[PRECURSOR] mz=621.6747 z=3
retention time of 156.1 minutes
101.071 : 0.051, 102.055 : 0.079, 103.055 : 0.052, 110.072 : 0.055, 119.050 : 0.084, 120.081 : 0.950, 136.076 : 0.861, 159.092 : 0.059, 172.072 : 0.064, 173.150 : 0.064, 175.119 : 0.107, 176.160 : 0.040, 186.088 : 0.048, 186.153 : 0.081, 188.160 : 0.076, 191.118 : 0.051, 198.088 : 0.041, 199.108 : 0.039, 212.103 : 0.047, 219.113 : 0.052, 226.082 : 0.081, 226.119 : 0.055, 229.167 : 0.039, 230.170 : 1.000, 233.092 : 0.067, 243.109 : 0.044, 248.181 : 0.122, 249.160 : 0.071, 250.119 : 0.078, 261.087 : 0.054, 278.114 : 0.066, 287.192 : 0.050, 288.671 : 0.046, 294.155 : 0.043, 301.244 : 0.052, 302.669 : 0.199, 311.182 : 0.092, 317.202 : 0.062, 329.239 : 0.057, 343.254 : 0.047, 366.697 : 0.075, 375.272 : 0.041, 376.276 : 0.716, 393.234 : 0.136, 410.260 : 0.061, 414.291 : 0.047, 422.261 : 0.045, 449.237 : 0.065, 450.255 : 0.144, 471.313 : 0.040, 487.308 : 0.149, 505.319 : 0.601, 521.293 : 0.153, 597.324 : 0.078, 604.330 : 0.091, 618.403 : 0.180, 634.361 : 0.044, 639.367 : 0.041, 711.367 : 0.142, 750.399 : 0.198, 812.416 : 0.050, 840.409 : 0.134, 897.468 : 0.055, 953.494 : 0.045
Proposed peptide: (tmt)-YQTQFANYIEK(tmt)
Posterior probability: 0.99
Alternatives: none in contention
Modified residues: a TMT 6/10/11-plex tag on the N-terminus and a TMT 6/10/11-plex tag on K11 | Intensity explained: 64% | Bond coverage: 7 of 10 | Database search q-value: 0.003 | Precursor neutral mass: 1862.002 Da | Stretches of unproven order: T3-Q4, A6-Y8
Fragment ions: {"101.071": "immonium Q", "102.055": "immonium E", "120.081": "immonium F", "136.076": "immonium Y", "186.088": "int AN", "191.118": "int FA-CO", "219.113": "int FA", "230.170": "whole tag", "250.119": "int NY-CO", "278.114": "int NY", "376.276": "y1+", "393.234": "b1+", "487.308": "y2-H2O+", "505.319": "y2+", "521.293": "b2+", "604.330": "b3-H2O+", "618.403": "y3+", "750.399": "b4+", "897.468": "b5+"}

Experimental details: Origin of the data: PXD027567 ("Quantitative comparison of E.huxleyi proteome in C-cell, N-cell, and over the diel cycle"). The biological material was derived from Emiliania huxleyi. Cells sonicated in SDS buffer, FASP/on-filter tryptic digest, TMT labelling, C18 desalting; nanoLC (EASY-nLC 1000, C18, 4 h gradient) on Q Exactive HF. The peptides result from digestion with trypsin. Spectra were acquired by HCD fragmentation; the instrument was Q Exactive HF.